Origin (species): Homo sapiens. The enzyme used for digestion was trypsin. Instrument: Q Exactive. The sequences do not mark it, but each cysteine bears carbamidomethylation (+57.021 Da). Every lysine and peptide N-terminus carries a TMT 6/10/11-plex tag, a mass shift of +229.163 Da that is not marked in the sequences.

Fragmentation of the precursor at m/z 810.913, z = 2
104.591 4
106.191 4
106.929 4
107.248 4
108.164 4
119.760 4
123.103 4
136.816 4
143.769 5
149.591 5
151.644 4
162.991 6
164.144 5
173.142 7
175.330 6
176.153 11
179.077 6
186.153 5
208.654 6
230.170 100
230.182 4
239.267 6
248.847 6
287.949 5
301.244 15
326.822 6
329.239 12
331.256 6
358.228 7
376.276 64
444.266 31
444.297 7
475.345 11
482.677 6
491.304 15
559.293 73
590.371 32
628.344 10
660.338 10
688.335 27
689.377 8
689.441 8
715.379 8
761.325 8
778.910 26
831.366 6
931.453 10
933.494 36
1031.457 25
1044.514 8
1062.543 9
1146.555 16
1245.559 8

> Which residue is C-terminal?
Lysine (K)

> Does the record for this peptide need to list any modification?
None to report.

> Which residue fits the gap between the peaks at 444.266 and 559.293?
Measured gap 115.027 versus residue mass 115.027: a match to aspartate (D).

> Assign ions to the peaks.
y1 376.276, y2 491.304, y3 590.371, y6 933.494, y7 1062.543, b1 329.239, b2 444.266, b3 559.293, b4 688.335, b7 1031.457, b9 1245.559, a1 301.244, a4 660.338, whole tag 230.170

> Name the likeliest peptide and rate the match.
VDDEPMDVDK - very strong

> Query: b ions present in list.
b1, b2, b3, b4, b7 and b9.

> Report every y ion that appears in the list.
y1, y2, y3, y6 and y7.

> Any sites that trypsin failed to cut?
Zero missed sites.